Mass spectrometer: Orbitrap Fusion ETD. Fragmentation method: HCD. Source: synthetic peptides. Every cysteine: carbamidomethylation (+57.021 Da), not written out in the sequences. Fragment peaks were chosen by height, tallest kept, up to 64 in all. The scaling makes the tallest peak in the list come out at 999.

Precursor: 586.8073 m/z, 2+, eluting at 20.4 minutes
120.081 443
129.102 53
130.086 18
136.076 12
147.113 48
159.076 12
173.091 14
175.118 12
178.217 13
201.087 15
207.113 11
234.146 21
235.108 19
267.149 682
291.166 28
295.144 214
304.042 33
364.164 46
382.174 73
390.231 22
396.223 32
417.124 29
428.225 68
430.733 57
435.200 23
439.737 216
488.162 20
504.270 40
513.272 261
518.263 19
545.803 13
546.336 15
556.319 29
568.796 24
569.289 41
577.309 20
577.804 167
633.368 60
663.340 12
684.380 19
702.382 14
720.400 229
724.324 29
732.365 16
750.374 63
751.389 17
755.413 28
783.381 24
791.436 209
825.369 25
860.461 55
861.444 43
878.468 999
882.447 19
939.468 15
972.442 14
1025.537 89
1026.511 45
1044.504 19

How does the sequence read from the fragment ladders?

Precursor: m/z 586.8073; charge: 2+; neutral mass: 1171.600 Da.

The y series is read from the C-terminus and starts from water plus a proton (19.018):
y1 147.113: +128.095 = K
y2 234.146: +87.033 = S
y3 291.166: +57.020 = G
y4 390.231: +99.065 = V
y5 546.336: +156.105 = R
y6 633.368: +87.032 = S
y7 720.400: +87.032 = S
y8 791.436: +71.036 = A
y9 878.468: +87.032 = S
y10 1025.537: +147.069 = F
End of the y ladder to MH+: 147.07 = F

For the b series, read from the N-terminus and start from a proton (1.007):
b2 295.144: +294.137 = a mass that would fit F + F
b3 382.174: +87.030 = S
b? 783.381: +401.207 = a gap (residues unknown)
b? 882.447: +99.066 = V
b? 939.468: +57.021 = G
The whole peptide (MH+ - H2O) lies 215.13 above the last b ion, matching a mass that would fit K + S

With a calculated mass of 1171.599 Da, FFSASSRVGSK is the matched peptide.

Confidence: 99%
Marked peaks:
- 120.081: Imm-F
- 129.102: y1-H2O
- 130.086: y1-NH3
- 147.113: y1
- 159.076: int(SA)
- 207.113: int(FS-CO)
- 234.146: y2
- 235.108: int(FS)
- 267.149: a2
- 291.166: y3
- 295.144: b2
- 364.164: b3-H2O
- 382.174: b3
- 390.231: y4
- 396.223: y8++
- 430.733: y9-H2O++
- 435.200: b4-H2O
- 439.737: y9++
- 504.270: y10-H2O++
- 513.272: y10++
- 546.336: y5
- 577.804: precursor-H2O++
- 633.368: y6
- 720.400: y7
- 783.381: b7
- 791.436: y8
- 860.461: y9-H2O
- 861.444: y9-NH3
- 878.468: y9
- 882.447: b8
- 939.468: b9
- 1025.537: y10